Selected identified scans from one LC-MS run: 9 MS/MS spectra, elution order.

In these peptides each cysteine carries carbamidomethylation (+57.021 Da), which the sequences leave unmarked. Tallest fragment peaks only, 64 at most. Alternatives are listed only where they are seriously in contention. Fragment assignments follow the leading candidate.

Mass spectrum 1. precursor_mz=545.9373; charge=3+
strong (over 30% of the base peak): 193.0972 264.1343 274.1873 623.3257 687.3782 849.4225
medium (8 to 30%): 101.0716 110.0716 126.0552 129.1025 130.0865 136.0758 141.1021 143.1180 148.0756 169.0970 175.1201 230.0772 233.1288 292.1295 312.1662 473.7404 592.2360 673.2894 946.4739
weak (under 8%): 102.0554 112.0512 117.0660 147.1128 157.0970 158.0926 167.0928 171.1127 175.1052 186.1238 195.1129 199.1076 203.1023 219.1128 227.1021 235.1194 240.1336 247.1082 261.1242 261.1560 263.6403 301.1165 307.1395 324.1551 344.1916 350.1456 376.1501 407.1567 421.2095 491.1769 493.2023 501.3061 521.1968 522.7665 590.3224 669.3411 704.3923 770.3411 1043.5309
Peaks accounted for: y1 175.1201 | y6 590.3224 | y7 687.3782 | y7++ 344.1916 | b2 203.1023 | y1-NH3 158.0926 | a2 175.1052 | imm(Q) 101.0716 | imm(Y) 136.0758
Putative IDs:
- TTPYDDQKPGTSGLR 90%

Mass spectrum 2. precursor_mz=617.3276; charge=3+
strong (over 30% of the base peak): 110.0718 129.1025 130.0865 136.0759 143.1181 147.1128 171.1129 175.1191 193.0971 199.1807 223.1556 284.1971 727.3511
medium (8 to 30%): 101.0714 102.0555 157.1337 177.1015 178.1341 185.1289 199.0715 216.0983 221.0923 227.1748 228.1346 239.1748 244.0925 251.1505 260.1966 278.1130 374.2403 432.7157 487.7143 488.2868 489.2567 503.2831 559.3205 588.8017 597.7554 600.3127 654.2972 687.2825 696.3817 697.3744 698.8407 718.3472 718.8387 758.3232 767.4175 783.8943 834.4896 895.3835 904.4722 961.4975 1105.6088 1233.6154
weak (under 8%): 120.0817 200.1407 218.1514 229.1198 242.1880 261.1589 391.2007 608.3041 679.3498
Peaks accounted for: y1 147.1128 | y2 260.1966 | y3 374.2403 | y4 488.2868 | y5 559.3205 | y6 696.3817 | y7 767.4175 | y8 904.4722 | y9 961.4975 | y11++ 588.8017 | y12 1233.6154 | y13++ 698.8407 | y14++ 727.3511 | y15++ 783.8943 | b2 171.1129 | b3 284.1971 | y1-H2O 129.1025 | y1-NH3 130.0865 | y2-H2O 242.1880 | y6-NH3 679.3498 | y12-H2O++ 608.3041 | y14-H2O++ 718.3472 | y14-NH3++ 718.8387 | a2 143.1181 | int(AI-CO) 157.1337 | int(AI) 185.1289 | int(GY-CO) 193.0971 | int(II-CO) 199.1807 | int(NL-CO) 200.1407 | int(SQ) 216.0983 | int(GY) 221.0923 | int(II) 227.1748 | int(NL) 228.1346 | int(GYG) 278.1130 | int(IGYG) 391.2007 | imm(Q) 101.0714 | imm(H) 110.0718 | imm(Y) 136.0759
Putative IDs:
- VAIIGYGSQGHAHANNLK 99%

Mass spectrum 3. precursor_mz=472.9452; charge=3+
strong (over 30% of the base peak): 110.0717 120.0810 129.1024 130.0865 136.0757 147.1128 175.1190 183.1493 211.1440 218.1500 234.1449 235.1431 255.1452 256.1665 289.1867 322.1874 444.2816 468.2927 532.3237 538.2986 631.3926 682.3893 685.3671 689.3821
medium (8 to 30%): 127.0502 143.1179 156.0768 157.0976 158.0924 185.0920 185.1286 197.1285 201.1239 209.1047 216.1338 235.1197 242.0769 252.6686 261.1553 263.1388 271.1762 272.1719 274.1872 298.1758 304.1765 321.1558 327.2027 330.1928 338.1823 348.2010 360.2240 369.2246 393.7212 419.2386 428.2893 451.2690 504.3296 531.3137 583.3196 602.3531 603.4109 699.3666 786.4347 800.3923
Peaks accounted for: y1 147.1128 | y2 234.1449 | y4 444.2816 | y5 531.3137 | y6 602.3531 | y7 689.3821 | y8 786.4347 | y8++ 393.7212 | b2 185.1286 | b3 322.1874 | b4 419.2386 | b5 532.3237 | b6 631.3926 | y1-H2O 129.1024 | y1-NH3 130.0865 | y2-H2O 216.1338 | b3-H2O 304.1765 | a5 504.3296 | int(SPL) 298.1758 | int(HPL) 348.2010 | imm(H) 110.0717
Putative IDs:
- LAHPLVPSASPLSK 99%
Probably mixed in: YVVDVPPR/2 at m/z 472.76, with y1 175.1190 | b2 263.1388 | y2 272.1719 | y3 369.2246 | y4 468.2927 | y5 583.3196 | y6 682.3893

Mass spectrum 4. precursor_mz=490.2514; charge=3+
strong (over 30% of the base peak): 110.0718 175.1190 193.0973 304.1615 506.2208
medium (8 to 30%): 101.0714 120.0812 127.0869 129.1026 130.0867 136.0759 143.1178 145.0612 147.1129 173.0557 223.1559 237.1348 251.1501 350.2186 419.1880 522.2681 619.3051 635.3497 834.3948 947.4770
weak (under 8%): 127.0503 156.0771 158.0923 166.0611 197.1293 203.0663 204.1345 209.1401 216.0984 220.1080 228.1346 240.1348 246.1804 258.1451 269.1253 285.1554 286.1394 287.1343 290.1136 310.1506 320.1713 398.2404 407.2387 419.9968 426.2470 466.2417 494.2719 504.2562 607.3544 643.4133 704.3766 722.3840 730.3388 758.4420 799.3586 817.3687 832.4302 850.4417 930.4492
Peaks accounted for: y1 175.1190 | y2 304.1615 | y3 419.1880 | y4 506.2208 | y5 619.3051 | y7 834.3948 | y8 947.4770 | b2 173.0557 | b3 286.1394 | b5 522.2681 | b6 635.3497 | b7 722.3840 | b8 850.4417 | y1-NH3 158.0923 | y2-NH3 287.1343 | y6-NH3 730.3388 | y7-NH3 817.3687 | y8-NH3 930.4492 | b5-H2O 504.2562 | b7-H2O 704.3766 | b8-H2O 832.4302 | a2 145.0612 | a3 258.1451 | a5 494.2719 | a6 607.3544 | int(SD) 203.0663 | int(VH-CO) 209.1401 | int(SQ) 216.0984 | int(HI-CO) 223.1559 | int(VH) 237.1348 | int(HI) 251.1501 | int(LVH) 350.2186 | int(GLVH) 407.2387 | int(HISQ) 466.2417 | imm(Q) 101.0714 | imm(H) 110.0718
Putative IDs:
- DGLVHISQISDER 99%

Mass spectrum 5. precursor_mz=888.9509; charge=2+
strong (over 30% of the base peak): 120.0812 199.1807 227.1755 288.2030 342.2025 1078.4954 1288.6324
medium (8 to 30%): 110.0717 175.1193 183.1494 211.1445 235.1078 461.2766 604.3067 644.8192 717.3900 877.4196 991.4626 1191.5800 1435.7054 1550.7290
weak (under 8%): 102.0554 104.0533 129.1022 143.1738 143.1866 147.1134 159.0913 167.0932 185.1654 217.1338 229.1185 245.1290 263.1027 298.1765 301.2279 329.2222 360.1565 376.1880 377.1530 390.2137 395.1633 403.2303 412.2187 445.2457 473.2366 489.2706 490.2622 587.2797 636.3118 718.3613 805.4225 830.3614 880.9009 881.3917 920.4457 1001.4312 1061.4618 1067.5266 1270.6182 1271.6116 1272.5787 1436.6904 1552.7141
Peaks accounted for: y1 175.1193 | y2 288.2030 | y3 403.2303 | y4 490.2622 | y5 604.3067 | y6 717.3900 | y7 877.4196 | y8 991.4626 | y9 1078.4954 | y10 1191.5800 | y11 1288.6324 | y11++ 644.8192 | y12 1435.7054 | y12++ 718.3613 | y13 1550.7290 | b2 227.1755 | b3 342.2025 | b4 489.2706 | y4-NH3 473.2366 | y5-NH3 587.2797 | y9-NH3 1061.4618 | y11-NH3 1271.6116 | y11-NH3++ 636.3118 | b11-NH3 1270.6182 | a2 199.1807 | a4 461.2766 | int(PL-CO) 183.1494 | int(PL) 211.1445 | int(FP-CO) 217.1338 | int(ID) 229.1185 | int(DF-CO) 235.1078 | int(FP) 245.1290 | int(DF) 263.1027 | int(PLS) 298.1765 | int(DFP) 360.1565 | int(IDF) 376.1880 | int(PLSN) 412.2187 | int(FPLS) 445.2457 | imm(F) 120.0812
Putative IDs:
- IIDFPLSNCINSDIR 99%

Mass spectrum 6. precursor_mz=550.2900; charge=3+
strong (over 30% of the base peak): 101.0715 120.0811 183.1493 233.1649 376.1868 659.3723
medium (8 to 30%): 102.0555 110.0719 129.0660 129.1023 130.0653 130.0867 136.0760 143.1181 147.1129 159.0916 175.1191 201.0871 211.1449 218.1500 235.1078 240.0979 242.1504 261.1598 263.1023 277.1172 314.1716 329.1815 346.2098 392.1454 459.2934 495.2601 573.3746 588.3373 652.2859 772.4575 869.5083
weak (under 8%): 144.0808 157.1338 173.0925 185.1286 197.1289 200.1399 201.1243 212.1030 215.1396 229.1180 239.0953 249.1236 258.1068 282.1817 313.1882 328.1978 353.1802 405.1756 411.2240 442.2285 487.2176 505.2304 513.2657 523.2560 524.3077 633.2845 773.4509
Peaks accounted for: y1 147.1129 | y2 218.1500 | y3 346.2098 | y4 459.2934 | y5 588.3373 | y6 659.3723 | y7 772.4575 | y8 869.5083 | b2 261.1598 | b3 376.1868 | b4 523.2560 | y1-H2O 129.1023 | y1-NH3 130.0867 | y2-H2O 200.1399 | y2-NH3 201.1243 | y3-H2O 328.1978 | y3-NH3 329.1815 | a2 233.1649 | a4 495.2601 | int(IA-CO) 157.1338 | int(AE-CO) 173.0925 | int(PI-CO) 183.1493 | int(IA) 185.1286 | int(AE) 201.0871 | int(PI) 211.1449 | int(LD) 229.1180 | int(DF-CO) 235.1078 | int(EQ-H2O) 240.0979 | int(LQ) 242.1504 | int(FE-CO) 249.1236 | int(EQ) 258.1068 | int(DF) 263.1023 | int(FE) 277.1172 | int(PIA) 282.1817 | int(LQA) 313.1882 | int(IAE) 314.1716 | int(DFE) 392.1454 | int(FEQ) 405.1756 | int(PIAE) 411.2240 | int(AELQ) 442.2285 | int(LDFE) 505.2304 | int(PIAEL) 524.3077 | imm(Q) 101.0715 | imm(E) 102.0555 | imm(F) 120.0811
Putative IDs:
- FLDFEQPIAELQAK 99%

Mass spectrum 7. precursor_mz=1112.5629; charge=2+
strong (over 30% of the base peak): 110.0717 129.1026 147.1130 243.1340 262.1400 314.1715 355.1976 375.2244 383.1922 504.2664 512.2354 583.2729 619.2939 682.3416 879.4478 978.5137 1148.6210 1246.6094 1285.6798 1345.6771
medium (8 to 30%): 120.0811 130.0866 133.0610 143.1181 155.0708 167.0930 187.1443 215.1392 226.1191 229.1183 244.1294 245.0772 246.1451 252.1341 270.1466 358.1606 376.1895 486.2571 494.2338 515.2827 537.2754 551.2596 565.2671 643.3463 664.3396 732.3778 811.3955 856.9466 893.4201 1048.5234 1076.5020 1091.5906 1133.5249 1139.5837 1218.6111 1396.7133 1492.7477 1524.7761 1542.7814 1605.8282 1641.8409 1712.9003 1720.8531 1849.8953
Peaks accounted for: y1 147.1130 | y2 262.1400 | y3 375.2244 | y4 504.2664 | y5 619.2939 | y6 732.3778 | y7 879.4478 | y8 978.5137 | y9 1091.5906 | y10 1148.6210 | y11 1285.6798 | y11++ 643.3463 | y13 1542.7814 | y14 1641.8409 | y15 1712.9003 | y15++ 856.9466 | b4 383.1922 | b5 512.2354 | b6 583.2729 | b7 682.3416 | b10 1076.5020 | b11 1133.5249 | b12 1246.6094 | b13 1345.6771 | b14 1492.7477 | b15 1605.8282 | b16 1720.8531 | b17 1849.8953 | y1-H2O 129.1026 | y1-NH3 130.0866 | y2-H2O 244.1294 | y4-H2O 486.2571 | y12-NH3 1396.7133 | y13-H2O 1524.7761 | y19-NH3++ 1048.5234 | b6-H2O 565.2671 | a4 355.1976 | a12 1218.6111 | int(LE-CO) 215.1392 | int(VE) 229.1183 | int(LE) 243.1340 | int(DE) 245.0772 | int(ALE) 314.1715 | int(LDE) 358.1606 | int(FLD) 376.1895 | int(VEQH) 494.2338 | imm(H) 110.0717 | imm(F) 120.0811
Putative IDs:
- [Gln->pyro-Glu]-QSALEAVEQHGIVFLDEIDK 99%

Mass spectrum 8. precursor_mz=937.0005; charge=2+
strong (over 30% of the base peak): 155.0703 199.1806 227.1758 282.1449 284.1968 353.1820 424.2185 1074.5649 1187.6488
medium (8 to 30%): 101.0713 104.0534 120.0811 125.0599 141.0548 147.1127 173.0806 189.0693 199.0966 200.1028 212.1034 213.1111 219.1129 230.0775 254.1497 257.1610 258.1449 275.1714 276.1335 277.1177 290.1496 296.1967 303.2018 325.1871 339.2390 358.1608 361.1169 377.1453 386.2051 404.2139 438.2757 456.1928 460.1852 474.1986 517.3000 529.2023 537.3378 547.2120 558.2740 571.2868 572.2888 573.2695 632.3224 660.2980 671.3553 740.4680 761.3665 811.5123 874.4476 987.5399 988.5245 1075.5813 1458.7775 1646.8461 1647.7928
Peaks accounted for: y1 147.1127 | y2 275.1714 | y3 404.2139 | y4 517.3000 | y5 632.3224 | y6 761.3665 | y7 874.4476 | y8 987.5399 | y9 1074.5649 | y10 1187.6488 | y13 1458.7775 | y15 1646.8461 | b2 227.1758 | b3 284.1968 | y2-H2O 257.1610 | y2-NH3 258.1449 | y3-H2O 386.2051 | a2 199.1806 | int(IED) 358.1608 | int(GMGD) 361.1169 | imm(Q) 101.0713 | imm(M) 104.0534
Putative IDs:
- ILGMGDVLSLIEDIEQK 99%

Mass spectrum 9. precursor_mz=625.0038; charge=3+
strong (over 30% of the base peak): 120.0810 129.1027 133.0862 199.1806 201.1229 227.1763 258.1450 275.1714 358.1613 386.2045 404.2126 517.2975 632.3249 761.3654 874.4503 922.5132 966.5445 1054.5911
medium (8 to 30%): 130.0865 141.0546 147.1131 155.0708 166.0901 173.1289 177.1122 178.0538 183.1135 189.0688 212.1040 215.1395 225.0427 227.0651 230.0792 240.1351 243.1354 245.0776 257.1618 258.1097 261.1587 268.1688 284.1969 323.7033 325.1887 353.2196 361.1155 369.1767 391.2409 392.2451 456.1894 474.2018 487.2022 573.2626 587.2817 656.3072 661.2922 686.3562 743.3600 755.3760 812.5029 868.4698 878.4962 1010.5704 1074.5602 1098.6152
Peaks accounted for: y1 147.1131 | y2 275.1714 | y3 404.2126 | y4 517.2975 | y5 632.3249 | y6 761.3654 | y7 874.4503 | y9 1074.5602 | b2 227.1763 | b3 284.1969 | b6 587.2817 | b7 686.3562 | y1-H2O 129.1027 | y1-NH3 130.0865 | y2-H2O 257.1618 | y2-NH3 258.1450 | y3-H2O 386.2045 | y6-H2O 743.3600 | b9-H2O 868.4698 | a2 199.1806 | int(LS-CO) 173.1289 | int(LS-H2O) 183.1135 | int(GM) 189.0688 | int(LS) 201.1229 | int(IE-CO) 215.1395 | int(ED-H2O) 227.0651 | int(IE) 243.1354 | int(ED) 245.0776 | int(EQ) 258.1097 | int(IED) 358.1613 | int(GMGD) 361.1155 | int(EDIE) 487.2022
Putative IDs:
- ILGMGDVLSLIEDIEQK 99%

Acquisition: The sample comes from Methylomonas sp. The sample: strain: DH-1; material: cells; medium: nitrate mineral salts medium with 20% methane. Protein cleavage by trypsin. Peptides were fragmented with HCD and the spectra were recorded on Q Exactive Plus.